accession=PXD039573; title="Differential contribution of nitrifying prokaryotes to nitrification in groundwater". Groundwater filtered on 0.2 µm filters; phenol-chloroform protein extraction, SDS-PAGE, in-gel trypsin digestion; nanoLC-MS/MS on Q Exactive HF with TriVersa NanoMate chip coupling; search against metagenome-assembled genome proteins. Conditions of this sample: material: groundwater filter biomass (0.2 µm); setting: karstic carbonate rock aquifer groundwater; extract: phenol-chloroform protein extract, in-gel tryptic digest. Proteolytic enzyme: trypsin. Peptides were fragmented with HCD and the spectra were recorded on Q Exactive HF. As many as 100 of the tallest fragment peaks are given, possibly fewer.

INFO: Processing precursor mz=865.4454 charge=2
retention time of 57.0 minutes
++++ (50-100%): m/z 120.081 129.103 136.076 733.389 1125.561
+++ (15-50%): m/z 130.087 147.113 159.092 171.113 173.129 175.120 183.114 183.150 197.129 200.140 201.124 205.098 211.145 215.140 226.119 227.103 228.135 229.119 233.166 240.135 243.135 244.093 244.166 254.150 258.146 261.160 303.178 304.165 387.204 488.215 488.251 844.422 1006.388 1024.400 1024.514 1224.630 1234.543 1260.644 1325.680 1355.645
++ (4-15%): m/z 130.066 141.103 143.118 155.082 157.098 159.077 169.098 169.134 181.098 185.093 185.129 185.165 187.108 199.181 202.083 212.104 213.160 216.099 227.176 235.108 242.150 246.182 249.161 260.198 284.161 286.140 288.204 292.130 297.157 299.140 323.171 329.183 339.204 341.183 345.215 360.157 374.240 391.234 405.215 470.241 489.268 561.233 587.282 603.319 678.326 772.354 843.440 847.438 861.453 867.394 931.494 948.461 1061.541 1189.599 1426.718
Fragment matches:
* 120.081 = F immonium
* 129.103 = y1-H2O
* 130.087 = y1-NH3
* 136.076 = Y immonium
* 147.113 = y1
* 205.098 = b2
* 240.135 = internal GVT-H2O
* 246.182 = y2
* 258.146 = internal GVT
* 304.165 = b3
* 360.157 = internal PFD
* 374.240 = y3
* 387.204 = b4-H2O
* 405.215 = b4
* 488.215 = internal QPFD
* 488.251 = b5-H2O
* 489.268 = y4
* 587.282 = internal PFDQV
* 733.389 = y6
* 843.440 = y7-H2O
* 844.422 = y7-NH3
* 861.453 = y7
* 1024.514 = y8
* 1125.561 = y9
* 1224.630 = y10
* 1325.680 = y11
* 1426.718 = y12
Best candidate: FGVTTVTYQPFDQVK
Confidence: almost certain
Mods: none | Bonds covered: 12 of 14 | Precursor neutral mass: 1728.876 Da | Cleavage: one end was not made by the enzyme | Residues whose order the peaks leave open: F1-G2, P10-F11